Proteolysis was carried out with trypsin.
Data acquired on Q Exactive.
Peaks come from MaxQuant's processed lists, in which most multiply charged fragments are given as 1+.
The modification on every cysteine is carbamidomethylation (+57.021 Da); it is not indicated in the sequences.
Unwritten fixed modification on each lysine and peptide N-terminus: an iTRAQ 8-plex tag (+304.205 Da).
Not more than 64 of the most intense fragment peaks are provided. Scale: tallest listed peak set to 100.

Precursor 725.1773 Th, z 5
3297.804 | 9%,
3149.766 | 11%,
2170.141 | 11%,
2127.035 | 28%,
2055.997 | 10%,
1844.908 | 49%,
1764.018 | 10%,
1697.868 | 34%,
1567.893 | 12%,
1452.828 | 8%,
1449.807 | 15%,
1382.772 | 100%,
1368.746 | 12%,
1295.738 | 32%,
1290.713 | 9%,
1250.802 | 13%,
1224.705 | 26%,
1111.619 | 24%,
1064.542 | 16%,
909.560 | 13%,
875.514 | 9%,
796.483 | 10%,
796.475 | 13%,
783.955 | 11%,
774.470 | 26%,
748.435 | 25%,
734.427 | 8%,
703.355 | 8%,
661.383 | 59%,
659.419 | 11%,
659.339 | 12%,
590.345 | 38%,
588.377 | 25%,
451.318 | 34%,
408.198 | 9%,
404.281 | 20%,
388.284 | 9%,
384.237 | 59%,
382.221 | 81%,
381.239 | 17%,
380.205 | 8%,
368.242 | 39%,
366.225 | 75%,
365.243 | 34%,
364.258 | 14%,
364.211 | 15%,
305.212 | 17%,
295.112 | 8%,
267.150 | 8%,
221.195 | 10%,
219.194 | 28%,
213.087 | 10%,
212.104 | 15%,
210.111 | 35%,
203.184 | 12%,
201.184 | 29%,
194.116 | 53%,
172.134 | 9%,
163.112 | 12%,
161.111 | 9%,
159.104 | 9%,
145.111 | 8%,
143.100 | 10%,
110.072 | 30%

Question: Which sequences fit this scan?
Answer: VADALTN[Deamidated]AVAHVDDM[Oxidation]PNALSALSDLHAHK (90%)

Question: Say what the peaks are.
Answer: imm(H) at 110.072; internal PN at 212.104; intact tag at 305.212; b(1) at 404.281; y(1) at 451.318; y(2) at 588.377; b(3) at 590.345; y(3) at 659.419; b(4) at 661.383; y(11)(2+) at 748.435; b(5) at 774.470; y(12)(2+) at 783.955; y(4) at 796.475; b(6) at 875.514; y(5) at 909.560; y(7) at 1111.619; y(8) at 1224.705; y(9) at 1295.738; b(11) at 1368.746; y(10) at 1382.772; b(12)-18 at 1449.807; b(14) at 1697.868; b(15) at 1844.908; b(17) at 2055.997; b(18) at 2127.035